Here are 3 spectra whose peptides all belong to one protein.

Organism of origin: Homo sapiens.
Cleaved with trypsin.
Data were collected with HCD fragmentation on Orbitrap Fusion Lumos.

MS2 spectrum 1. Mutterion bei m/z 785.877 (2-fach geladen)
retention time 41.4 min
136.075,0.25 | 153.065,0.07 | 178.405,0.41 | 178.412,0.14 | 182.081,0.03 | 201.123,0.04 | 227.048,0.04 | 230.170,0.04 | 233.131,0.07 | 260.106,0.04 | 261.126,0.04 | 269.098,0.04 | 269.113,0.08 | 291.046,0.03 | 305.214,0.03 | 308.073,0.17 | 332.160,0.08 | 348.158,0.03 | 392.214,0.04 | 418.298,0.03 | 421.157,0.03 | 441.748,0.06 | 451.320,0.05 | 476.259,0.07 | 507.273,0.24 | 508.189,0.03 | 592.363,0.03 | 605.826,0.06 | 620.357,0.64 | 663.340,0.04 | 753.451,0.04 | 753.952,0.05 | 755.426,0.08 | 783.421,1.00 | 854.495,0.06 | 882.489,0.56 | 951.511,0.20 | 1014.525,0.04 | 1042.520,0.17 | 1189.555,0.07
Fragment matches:
y1: 182.081
y2: 269.113
b2: 507.273
b3: 620.357
b4: 783.421
b5: 882.489
b6: 1042.520
b7: 1189.555
a3: 592.363
a4: 755.426
a5: 854.495
a6: 1014.525
internal-IS: 201.123
internal-M(+15.99)I-CO: 233.131
internal-VC(+57.02): 260.106
internal-M(+15.99)I: 261.126
internal-C(+57.02)M(+15.99): 308.073
internal-M(+15.99)IS: 348.158
internal-C(+57.02)M(+15.99)I: 421.157
internal-C(+57.02)M(+15.99)IS: 508.189
Imm-Y: 136.075
tag ion: 305.214
Call: (+304.21)-SDIYVC(+57.02)M(+15.99)ISY
Estimated confidence: high

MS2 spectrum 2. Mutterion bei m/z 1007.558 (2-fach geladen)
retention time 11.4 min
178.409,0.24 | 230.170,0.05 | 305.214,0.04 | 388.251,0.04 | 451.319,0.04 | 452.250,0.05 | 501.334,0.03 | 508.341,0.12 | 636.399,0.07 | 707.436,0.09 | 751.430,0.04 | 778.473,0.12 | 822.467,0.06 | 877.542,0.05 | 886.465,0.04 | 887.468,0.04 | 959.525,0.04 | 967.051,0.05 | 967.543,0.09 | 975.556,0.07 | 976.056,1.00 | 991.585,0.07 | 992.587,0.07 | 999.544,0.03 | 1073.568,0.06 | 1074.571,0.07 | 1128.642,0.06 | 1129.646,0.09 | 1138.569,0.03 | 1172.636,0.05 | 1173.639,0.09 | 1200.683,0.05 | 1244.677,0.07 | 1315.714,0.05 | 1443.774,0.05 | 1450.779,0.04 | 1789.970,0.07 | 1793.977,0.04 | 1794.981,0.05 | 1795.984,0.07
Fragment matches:
y1: 451.319
y2: 508.341
y3: 636.399
y4: 707.436
y5: 778.473
y6: 877.542
y7: 991.585
y8: 1128.642
b1: 452.250
b5: 886.465
b2-CH4SO: 501.334
b4-CH4SO: 751.430
b5-CH4SO: 822.467
b6-CH4SO: 959.525
b7-CH4SO: 1073.568
b8-CH4SO: 1172.636
p-CH4SO(2+): 975.556
tag ion: 305.214
b5 isotope: 887.468
y7 isotope: 992.587
b7-CH4SO isotope: 1074.571
Call: (+304.21)-M(+15.99)ISYAHNVAAQGK(+304.21)
Estimated confidence: high

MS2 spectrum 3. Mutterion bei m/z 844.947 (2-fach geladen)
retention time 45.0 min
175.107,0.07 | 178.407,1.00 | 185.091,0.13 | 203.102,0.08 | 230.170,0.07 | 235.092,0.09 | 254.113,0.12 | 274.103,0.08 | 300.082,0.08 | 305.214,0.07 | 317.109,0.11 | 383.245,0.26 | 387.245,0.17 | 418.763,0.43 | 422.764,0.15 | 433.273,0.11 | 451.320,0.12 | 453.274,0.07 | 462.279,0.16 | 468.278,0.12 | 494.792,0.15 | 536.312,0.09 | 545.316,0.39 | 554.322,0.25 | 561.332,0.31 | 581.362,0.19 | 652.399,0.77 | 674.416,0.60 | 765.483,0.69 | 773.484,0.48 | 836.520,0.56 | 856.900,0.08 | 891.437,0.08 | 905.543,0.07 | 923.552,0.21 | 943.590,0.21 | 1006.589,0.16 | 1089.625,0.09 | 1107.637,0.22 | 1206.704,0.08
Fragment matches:
y2: 235.092
b1: 468.278
b2: 581.362
b3: 652.399
b4: 765.483
b5: 836.520
b6: 923.552
b6-H2O: 905.543
b7-H2O: 1006.589
b8-H2O: 1107.637
b9-H2O: 1206.704
tag ion: 305.214
Call: (+304.21)-YIAIASTTVETTD
Estimated confidence: high

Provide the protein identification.
Rab GDP dissociation inhibitor alpha (GDI1, P31150).

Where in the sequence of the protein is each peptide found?
SDIYVCMISY (330-339), MISYAHNVAAQGK (336-348), YIAIASTTVETTD (349-361).

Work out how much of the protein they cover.
7% coverage, from 32 of 447 residues.